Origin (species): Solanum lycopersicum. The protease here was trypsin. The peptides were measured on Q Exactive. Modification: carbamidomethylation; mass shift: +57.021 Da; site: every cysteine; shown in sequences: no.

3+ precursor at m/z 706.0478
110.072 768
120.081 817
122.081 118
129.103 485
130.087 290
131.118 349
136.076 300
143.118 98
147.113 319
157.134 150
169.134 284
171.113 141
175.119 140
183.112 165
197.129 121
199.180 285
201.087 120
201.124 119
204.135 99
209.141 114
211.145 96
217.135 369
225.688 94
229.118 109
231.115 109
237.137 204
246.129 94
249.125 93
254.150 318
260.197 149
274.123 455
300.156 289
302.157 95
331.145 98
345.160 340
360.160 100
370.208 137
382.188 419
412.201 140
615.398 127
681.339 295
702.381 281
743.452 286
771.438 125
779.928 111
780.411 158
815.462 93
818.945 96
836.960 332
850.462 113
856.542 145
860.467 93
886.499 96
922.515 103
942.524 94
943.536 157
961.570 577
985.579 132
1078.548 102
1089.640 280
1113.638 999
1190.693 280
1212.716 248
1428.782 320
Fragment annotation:
- y1, 175.119
- a2, 246.129
- b2, 274.123
- int AVM, 302.157
- int CAV, 331.145
- b3, 345.160
- int MLD, 360.160
- y5, 615.398
- y6, 743.452
- y14²⁺, 771.438
- y15²⁺, 836.960
- y7, 856.542
- y16²⁺, 886.499
- y8, 985.579
- y10, 1113.638
- y11, 1212.716
- y13, 1428.782
Best match: LCAVMLDTVGAELQVVNKR (99%)
Modifications: only the fixed ones | Calculated mass: 2115.1180 Da | Backbone bonds with an ion: 12 of 18 | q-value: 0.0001 | Neutral mass: 2115.122 Da | Order not fixed by the main ion series: L1-C2, D7-T8, G10-A11, V15-K18